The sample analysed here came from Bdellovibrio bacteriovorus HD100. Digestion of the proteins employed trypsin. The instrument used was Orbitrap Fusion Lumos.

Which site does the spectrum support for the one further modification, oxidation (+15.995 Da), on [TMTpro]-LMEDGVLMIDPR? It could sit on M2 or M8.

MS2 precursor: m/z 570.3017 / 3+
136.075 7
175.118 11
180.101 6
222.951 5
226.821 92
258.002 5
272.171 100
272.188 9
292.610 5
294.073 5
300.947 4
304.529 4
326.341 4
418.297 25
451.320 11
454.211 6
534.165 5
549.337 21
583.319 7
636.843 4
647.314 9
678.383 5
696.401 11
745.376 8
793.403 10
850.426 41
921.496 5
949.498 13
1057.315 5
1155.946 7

Localization to M8 is in line with b2 at 549.337, b5 at 850.426 and b6 at 949.498; localization to M2 is not. The modification is located at M8, i.e. [TMTpro]-LMEDGVLM[Oxidation]IDPR.

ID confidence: 99%
Fragment assignments: 175.118 is y1, 272.171 is y2, 418.297 is b1, 549.337 is b2, 583.319 is y5-CH4SO, 647.314 is y5, 678.383 is b3, 696.401 is y6-CH4SO, 793.403 is b4, 850.426 is b5, 921.496 is a6, 949.498 is b6